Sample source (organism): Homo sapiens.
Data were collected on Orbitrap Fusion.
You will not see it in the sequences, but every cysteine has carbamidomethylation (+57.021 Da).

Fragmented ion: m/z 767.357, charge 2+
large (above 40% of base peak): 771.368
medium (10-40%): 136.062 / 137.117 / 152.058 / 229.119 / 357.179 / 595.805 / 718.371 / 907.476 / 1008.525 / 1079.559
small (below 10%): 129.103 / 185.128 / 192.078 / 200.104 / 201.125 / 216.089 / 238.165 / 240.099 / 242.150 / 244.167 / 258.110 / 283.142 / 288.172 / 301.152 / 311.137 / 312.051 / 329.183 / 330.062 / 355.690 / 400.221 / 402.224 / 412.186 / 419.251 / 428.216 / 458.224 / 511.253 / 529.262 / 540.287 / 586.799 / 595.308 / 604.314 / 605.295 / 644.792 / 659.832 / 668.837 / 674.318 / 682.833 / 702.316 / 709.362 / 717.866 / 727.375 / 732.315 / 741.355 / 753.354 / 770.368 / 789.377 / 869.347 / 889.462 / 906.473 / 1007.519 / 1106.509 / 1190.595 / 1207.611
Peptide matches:
* VEQATK(+8.01)PS(+79.97)FESGR(+10.01): 99%
Modifications: a heavy SILAC label on K6, phosphorylation on S8 and a heavy SILAC label on R13; Elemental formula: C49[13C]12H99N12[15N]6O25P; Matched intensity: 63%; Cleavages seen: 10 of 12; Stretches of unproven order: V1-E2, P7-S8
Assigned peaks: 185.128 -> y1+ | 200.104 -> internal QA | 201.125 -> a2+ | 229.119 -> b2+ | 238.165 -> internal TK(+8.01) | 240.099 -> internal EQ-H2O | 242.150 -> y2+ | 258.110 -> internal EQ | 283.142 -> internal QAT-H2O | 301.152 -> internal QAT | 329.183 -> y3+ | 357.179 -> b3+ | 400.221 -> a4+ | 428.216 -> b4+ | 458.224 -> y4+ | 511.253 -> b5-H2O+ | 529.262 -> b5+ | 540.287 -> y10-H3PO4++ | 604.314 -> y11-H3PO4++ | 605.295 -> y5+ | 644.792 -> y11-NH3++ | 668.837 -> y12-H3PO4++ | 674.318 -> y6-H3PO4+ | 718.371 -> prec-H3PO4++ | 771.368 -> y7-H3PO4+ | 869.347 -> y7+ | 907.476 -> y8-H3PO4+ | 1008.525 -> y9-H3PO4+ | 1079.559 -> y10-H3PO4+ | 1106.509 -> y9+